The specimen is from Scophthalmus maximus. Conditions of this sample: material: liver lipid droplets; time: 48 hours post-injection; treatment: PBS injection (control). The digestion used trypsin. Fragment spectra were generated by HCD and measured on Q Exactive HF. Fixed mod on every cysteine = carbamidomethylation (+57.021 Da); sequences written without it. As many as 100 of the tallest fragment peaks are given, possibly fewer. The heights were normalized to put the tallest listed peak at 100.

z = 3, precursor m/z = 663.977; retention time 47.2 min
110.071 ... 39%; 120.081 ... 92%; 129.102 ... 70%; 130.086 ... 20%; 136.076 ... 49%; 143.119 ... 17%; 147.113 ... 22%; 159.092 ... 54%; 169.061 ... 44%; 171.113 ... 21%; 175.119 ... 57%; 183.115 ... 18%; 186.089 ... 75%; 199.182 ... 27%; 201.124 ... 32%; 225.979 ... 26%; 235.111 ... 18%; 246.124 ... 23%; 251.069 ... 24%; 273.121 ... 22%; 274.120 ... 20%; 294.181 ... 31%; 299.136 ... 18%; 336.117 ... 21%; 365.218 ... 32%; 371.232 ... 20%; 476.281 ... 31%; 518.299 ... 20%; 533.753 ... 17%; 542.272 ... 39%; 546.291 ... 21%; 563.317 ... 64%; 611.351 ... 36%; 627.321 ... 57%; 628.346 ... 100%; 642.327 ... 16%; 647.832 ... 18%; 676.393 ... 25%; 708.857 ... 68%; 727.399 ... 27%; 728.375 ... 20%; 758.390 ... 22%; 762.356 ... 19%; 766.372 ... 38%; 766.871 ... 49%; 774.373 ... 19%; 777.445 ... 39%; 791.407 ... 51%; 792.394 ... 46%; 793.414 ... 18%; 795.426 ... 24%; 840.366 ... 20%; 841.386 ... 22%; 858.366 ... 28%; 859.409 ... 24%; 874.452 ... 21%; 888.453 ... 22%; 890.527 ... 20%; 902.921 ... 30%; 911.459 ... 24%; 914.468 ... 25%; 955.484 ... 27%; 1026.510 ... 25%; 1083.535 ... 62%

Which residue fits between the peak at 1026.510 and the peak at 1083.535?
Peak-to-peak difference 57.025; matches glycine (G), residue mass 57.021.

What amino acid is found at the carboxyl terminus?
Arginine (R)

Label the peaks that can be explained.
m/z 175.119: y(1) +R
m/z 1026.510: y(9)
m/z 1083.535: y(10) +G
m/z 542.272: y(10)²⁺
m/z 627.321: y(12)²⁺ +GI
m/z 708.857: y(13)²⁺ +Y
m/z 766.372: y(14)²⁺ +D
m/z 859.409: y(15)²⁺ +W
m/z 902.921: y(16)²⁺ +S
m/z 186.089: b(2) +GQ
m/z 273.121: b(3) +S
m/z 533.753: y(10)-NH3²⁺
m/z 169.061: b(2)-NH3
m/z 336.117: internal DYG
m/z 110.071: imm. H
m/z 136.076: imm. Y
m/z 159.092: imm. W
m/z 766.871: y(14)²⁺+i

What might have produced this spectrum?
GQSWDYGIGGGWDHVTVR [99%]
Further peaks fit a co-eluting peptide: IHYENNSPFLTISSITR [z=3] - y(4) 476.281, y(5) 563.317, y(7) 777.445, y(8) 890.527